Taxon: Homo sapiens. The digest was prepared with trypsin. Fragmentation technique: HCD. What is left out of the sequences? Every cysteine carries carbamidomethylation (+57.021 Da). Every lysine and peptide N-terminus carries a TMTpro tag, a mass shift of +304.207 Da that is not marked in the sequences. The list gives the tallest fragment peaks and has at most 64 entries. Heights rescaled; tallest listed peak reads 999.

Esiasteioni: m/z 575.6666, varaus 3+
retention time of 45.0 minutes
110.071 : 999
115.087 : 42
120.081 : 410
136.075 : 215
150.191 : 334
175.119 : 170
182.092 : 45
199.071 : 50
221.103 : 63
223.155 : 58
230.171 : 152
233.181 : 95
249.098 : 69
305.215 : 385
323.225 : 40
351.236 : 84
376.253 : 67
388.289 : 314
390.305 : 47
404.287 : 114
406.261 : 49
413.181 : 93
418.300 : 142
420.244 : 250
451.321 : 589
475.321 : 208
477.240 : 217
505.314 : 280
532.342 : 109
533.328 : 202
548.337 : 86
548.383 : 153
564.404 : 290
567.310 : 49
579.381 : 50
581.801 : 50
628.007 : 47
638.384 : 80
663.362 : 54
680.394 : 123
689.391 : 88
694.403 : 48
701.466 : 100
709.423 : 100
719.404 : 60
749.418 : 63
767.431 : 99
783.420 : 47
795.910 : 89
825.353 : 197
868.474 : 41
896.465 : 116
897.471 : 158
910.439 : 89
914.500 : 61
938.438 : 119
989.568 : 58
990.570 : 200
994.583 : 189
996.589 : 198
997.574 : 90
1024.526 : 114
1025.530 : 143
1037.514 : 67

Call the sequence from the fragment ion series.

The precursor sits at m/z 575.6666 with charge 3+, so the neutral mass is 1723.978 Da.

The y series is read from the C-terminus and starts from water plus a proton (19.018):
y1 451.321: +432.303 = K(+304.21)
y2 564.404: +113.083 = L/I
y3 701.466: +137.062 = H
The whole peptide (MH+) lies 1023.52 above the last y ion, matching a stretch that the mass alone does not identify

b ions in order from the N-terminus, measured from a proton (1.007):
b1 420.244: +419.237 = D with the terminal +304.21
b2 533.328: +113.084 = L/I
b3 680.394: +147.066 = F
b4 767.431: +87.037 = S
b5 896.465: +129.034 = E
b6 1024.526: +128.061 = Q
Remainder from the last b ion to MH+ minus water: 682.45 = a stretch that the mass alone does not identify

We match the spectrum to DIFSEQHLK, calculated mass 1723.975 Da. The masses do not tell L from I, so that choice is not read from the ladders.

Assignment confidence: very high, 99%
Peaks accounted for:
- H immonium, 110.071
- y1, 451.321
- F immonium, 120.081
- intact tag, 305.215
- y2, 564.404
- b1, 420.244
- b2, 533.328
- b6 iso1, 1025.530
- b3, 680.394
- b5, 896.465
- b6, 1024.526
- y3, 701.466
- b4, 767.431
- y3(2+), 351.236
- b4-H2O, 749.418
- a5, 868.474